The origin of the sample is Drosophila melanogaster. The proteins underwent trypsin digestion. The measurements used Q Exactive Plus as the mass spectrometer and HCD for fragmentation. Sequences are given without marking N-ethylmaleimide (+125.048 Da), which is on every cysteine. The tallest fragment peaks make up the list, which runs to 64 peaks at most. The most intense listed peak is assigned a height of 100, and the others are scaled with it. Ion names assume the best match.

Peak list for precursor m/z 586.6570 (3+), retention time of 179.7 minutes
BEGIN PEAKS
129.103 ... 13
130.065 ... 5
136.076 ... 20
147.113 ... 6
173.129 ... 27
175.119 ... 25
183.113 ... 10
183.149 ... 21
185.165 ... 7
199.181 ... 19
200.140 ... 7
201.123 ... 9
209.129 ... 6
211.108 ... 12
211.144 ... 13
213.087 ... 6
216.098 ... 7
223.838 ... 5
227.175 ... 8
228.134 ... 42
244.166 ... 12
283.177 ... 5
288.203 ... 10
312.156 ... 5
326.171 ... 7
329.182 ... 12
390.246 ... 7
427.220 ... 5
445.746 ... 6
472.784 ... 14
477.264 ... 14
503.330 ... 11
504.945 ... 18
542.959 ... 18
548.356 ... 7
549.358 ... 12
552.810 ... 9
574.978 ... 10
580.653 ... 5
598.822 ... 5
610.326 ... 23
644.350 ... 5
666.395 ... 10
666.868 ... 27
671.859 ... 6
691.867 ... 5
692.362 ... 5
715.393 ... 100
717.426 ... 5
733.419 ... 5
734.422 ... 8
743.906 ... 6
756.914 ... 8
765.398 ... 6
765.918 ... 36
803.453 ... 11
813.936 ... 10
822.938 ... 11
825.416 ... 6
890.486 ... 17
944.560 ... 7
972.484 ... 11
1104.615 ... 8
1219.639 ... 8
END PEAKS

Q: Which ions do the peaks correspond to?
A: 136.08 imm(Y), 173.13 internal-LS-CO, 175.12 y1+, 183.11 internal-LS-H2O, 183.15 internal-PL-CO, 200.14 a2+, 201.12 internal-LS, 211.11 b2-NH3+, 211.14 internal-PL, 216.10 internal-NT, 228.13 b2+, 312.16 b3-NH3+, 326.17 internal-PLD, 329.18 b3+, 390.25 y3+, 427.22 internal-TPLD, 445.75 y7++, 477.26 y12+++, 503.33 y4+, 552.81 y9++, 580.65 precursor-H2O+++, 610.33 y10++, 666.40 y5+, 666.87 y11++, 715.39 y12++, 756.91 y13-H2O++, 765.92 y13++, 803.45 y6+, 813.94 y14-H2O++, 822.94 y14++, 890.49 y7+, 1104.62 y9+, 1219.64 y10+

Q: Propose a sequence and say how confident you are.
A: LNTPLDTLSHYLSKR (99%)